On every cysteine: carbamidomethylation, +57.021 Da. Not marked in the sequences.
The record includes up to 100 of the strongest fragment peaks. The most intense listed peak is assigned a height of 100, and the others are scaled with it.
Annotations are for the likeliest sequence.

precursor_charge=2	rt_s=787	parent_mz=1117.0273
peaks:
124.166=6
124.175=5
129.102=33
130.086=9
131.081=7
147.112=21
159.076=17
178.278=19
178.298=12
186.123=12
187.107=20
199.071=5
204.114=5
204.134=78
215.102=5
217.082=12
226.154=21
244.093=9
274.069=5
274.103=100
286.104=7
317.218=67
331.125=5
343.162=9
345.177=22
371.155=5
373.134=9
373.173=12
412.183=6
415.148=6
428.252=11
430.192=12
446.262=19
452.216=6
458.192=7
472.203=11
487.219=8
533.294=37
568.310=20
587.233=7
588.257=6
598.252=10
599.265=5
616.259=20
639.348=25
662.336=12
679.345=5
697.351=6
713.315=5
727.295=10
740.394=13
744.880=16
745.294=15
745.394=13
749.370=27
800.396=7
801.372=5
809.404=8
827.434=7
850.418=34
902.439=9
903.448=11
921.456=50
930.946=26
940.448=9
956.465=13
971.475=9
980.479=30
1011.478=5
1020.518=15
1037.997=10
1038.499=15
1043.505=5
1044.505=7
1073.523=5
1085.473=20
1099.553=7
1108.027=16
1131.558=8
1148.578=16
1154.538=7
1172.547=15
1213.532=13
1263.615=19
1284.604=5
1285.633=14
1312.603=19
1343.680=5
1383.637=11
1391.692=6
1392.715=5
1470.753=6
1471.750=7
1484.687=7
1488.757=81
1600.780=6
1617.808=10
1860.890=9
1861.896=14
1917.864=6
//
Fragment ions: 129.102 [y1-H2O]; 130.086 [y1-NH3]; 131.081 [a2]; 147.112 [y1]; 159.076 [b2]; 186.123 [y2-H2O]; 187.107 [y2-NH3]; 199.071 [internal-SE-H2O]; 204.134 [y2]; 215.102 [internal-DV]; 217.082 [internal-SE]; 226.154 [internal-PK]; 244.093 [internal-DQ]; 274.103 [b3]; 317.218 [y3]; 343.162 [internal-DQV]; 345.177 [a4]; 373.134 [internal-GGEE]; 373.173 [b4]; 412.183 [b5-H2O]; 428.252 [y4-H2O]; 430.192 [b5]; 446.262 [y4]; 487.219 [b6]; 533.294 [y5]; 568.310 [internal-PKDQV]; 598.252 [b7-H2O]; 616.259 [b7]; 639.348 [internal-PKDQVA]; 662.336 [y6]; 727.295 [b8-H2O]; 744.880 [y14 2+]; 745.294 [b8]; 749.370 [y7]; 800.396 [y15-H2O 2+]; 809.404 [y15 2+]; 850.418 [y8]; 902.439 [y17 2+]; 903.448 [y9-H2O]; 921.456 [y9]; 930.946 [y18 2+]; 971.475 [y19-H2O 2+]; 980.479 [y19 2+]; 1020.518 [y10]; 1037.997 [y20 2+]; 1038.499 [y20 2+ iso1]; 1073.523 [y21 2+]; 1085.473 [b11]; 1108.027 [p-H2O 2+]; 1131.558 [y11-NH3]; 1148.578 [y11]; 1213.532 [b12]; 1263.615 [y12]; 1284.604 [a13]; 1312.603 [b13]; 1383.637 [b14]; 1391.692 [y13]; 1470.753 [y14-H2O]; 1471.750 [y14-NH3]; 1484.687 [b15]; 1488.757 [y14]; 1600.780 [y15-NH3]; 1617.808 [y15]; 1860.890 [y18]; 1861.896 [y18 iso1]
Peptide candidates: {"SADVGGEEPKDQVATSESELGK": 0.99}
PTMs: none
Chemical formula: C91H149N25O40
Calculated mass: 2232.0394 Da
Mass error: +0.3 ppm
Share of listed intensity explained: 82%
Backbone bonds with an ion: 21 of 21
From protein: Nuclear autoantigenic sperm protein (Nasp, Q99MD9)
Species: Mus musculus
Precursor neutral mass: 2232.040 Da
Residues whose order the peaks leave open: none

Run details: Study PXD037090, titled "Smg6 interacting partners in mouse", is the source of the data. The sample was obtained from Mus musculus. Sample conditions: material: chromatoid body from testis; genotype: Smg6 germ-cell conditional knockout (Ngn3-Cre); extract: DDX4 immunoprecipitation (chromatoid body isolation). The sample was digested using trypsin. Acquisition details: instrument LTQ Orbitrap Elite, fragmentation HCD.